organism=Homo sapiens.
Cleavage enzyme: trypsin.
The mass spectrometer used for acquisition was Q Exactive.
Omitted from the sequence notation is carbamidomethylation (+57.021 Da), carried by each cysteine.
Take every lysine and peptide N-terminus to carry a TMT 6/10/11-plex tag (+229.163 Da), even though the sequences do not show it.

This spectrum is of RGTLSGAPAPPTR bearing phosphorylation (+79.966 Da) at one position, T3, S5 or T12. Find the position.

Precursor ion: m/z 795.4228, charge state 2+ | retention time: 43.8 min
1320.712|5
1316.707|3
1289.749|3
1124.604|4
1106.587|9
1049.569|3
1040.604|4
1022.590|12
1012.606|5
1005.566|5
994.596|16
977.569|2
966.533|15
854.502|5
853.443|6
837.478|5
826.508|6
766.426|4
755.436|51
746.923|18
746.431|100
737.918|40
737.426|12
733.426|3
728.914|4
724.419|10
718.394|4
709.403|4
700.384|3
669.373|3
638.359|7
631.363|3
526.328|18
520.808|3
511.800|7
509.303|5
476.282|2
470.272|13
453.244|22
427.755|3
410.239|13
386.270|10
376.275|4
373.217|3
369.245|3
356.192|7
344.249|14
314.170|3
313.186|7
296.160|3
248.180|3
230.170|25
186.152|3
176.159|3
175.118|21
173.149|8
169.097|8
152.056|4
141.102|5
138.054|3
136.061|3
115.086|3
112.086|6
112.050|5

Ion evidence (y9 at 853.443 and y10 at 966.533) fits T3, not S5. The signal assigned to y4 at 470.272, y6 at 638.359 and y10 at 966.533 is compatible with T3 and not with T12. The modification is assigned to T3: RGT[+79.9663]LSGAPAPPTR.

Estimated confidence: very strong
Labelled peaks: y1 (175.12), y3 (373.22), y4 (470.27), y6 (638.36), y7 (709.40), y8 (766.43), y9 (853.44), y10 (966.53), b1 (386.27), y3-NH3 (356.19), y4-NH3 (453.24), y11-H3PO4 (1049.57), y12-H3PO4 (1106.59), b3-H3PO4 (526.33), b7-H3PO4 (854.50), b7-H3PO4++ (427.76), b8-H3PO4++ (476.28), b9-H3PO4 (1022.59), b9-H3PO4++ (511.80), p-H3PO4++ (746.43), internal-AP-CO (141.10), internal-AP (169.10), internal-PPT (296.16), imm(R-NH3) (112.09), whole tag (230.17)